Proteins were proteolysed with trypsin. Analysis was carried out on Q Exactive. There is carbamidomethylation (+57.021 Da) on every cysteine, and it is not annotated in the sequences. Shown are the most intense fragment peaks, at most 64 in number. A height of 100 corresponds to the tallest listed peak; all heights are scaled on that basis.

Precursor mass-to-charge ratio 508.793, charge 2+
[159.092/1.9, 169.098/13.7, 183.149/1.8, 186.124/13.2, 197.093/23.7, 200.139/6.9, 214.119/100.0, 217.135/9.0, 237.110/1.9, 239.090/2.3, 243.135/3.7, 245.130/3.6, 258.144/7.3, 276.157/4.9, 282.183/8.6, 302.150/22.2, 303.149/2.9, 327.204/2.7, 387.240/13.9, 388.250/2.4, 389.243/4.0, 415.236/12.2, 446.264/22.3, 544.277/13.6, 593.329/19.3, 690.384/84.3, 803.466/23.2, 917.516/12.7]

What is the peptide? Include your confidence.
VNLPFGLEK
Probability correct: 0.99

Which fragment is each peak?
276.157  y2
389.243  y3
446.264  y4
593.329  y5
690.384  y6
803.466  y7
917.516  y8
214.119  b2
327.204  b3
258.144  y2-H2O
197.093  b2-NH3
186.124  a2
217.135  internal PF-CO
243.135  internal LE
245.130  internal PF
302.150  internal PFG
415.236  internal LPFG
544.277  internal PFGLE

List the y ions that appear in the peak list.
y2, y3, y4, y5, y6, y7 and y8.

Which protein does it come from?
Uncharacterized protein (THAPSDRAFT_23960, B8C827, Thalassiosira pseudonana), residues 30 to 38.